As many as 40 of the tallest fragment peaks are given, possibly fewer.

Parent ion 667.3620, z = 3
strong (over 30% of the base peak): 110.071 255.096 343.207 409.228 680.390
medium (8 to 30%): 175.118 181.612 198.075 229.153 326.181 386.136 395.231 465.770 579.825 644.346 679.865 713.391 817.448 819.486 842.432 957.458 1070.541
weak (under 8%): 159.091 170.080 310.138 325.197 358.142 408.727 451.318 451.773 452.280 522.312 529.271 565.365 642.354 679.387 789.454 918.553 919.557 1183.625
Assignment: [+304.2071]-FIDHLLDEALADPAR
P(correct): 99%
Runners-up: none close
Chemical formula: C84[13C]7H143N21[15N]2O27; Calculated mass: 1999.0699 Da; Precursor mass error: -2.9 ppm; Intensity explained: 65%; Backbone bonds with an ion: 12 of 14; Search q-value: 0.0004; Taxon: Homo sapiens; Precursor neutral mass: 1999.064 Da; Cleavage: one end was not made by the enzyme; Residues whose order the peaks leave open: A11-D12, P13-A14
Peak identities: {"y1 +R": 175.118, "y3 +PA": 343.207, "y5 +AD": 529.271, "y6 +L": 642.354, "y7 +A": 713.391, "y8 +E": 842.432, "y9 +D": 957.458, "y10 +L": 1070.541, "y11 +L": 1183.625, "b1 +[+304.2071]-F": 452.280, "b2 +I": 565.365, "b3 +D": 680.390, "b4 +H": 817.448, "b4(2+)": 409.228, "b5(2+) +L": 465.770, "b6(2+) +L": 522.312, "b7(2+) +D": 579.825, "b8(2+) +E": 644.346, "b9(2+) +A": 679.865, "y3-18": 325.197, "y3-17": 326.181, "a4": 789.454, "Imm-H": 110.071}

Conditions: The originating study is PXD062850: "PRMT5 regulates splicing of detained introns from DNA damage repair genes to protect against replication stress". Source organism: Homo sapiens. Cleaved with trypsin. The spectra come from Orbitrap Eclipse, and fragmentation was by HCD.